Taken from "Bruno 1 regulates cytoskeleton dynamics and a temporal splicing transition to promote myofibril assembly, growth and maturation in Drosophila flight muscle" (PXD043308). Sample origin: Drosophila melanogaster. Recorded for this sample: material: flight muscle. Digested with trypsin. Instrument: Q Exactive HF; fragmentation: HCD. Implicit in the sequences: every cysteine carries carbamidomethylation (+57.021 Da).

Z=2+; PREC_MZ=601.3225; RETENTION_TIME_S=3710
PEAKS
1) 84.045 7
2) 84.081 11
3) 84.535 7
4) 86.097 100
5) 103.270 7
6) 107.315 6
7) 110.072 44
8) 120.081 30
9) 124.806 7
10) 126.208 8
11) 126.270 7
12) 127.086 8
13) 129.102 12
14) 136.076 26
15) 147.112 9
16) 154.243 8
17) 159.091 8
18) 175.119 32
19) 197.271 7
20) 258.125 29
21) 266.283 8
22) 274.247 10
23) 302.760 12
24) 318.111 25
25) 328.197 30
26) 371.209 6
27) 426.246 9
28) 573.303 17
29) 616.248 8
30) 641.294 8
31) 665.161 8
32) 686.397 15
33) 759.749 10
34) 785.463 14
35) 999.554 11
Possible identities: {"AMDVVLFGPPR": "near certain, 99%"}
Modified residues: none
Chemical formula: C55H88N14O14S
Theoretical neutral mass: 1200.6325 Da
Error: -1.7 ppm
Share of listed intensity explained: 42%
Measured neutral mass: 1200.630 Da
Assignments: 175.119 y1 +R; 426.246 y4 +GPP; 686.397 y6 +LF; 785.463 y7 +V; 999.554 y9 +DV; 318.111 b3 +AMD; 86.097 immonium L/I; 120.081 immonium F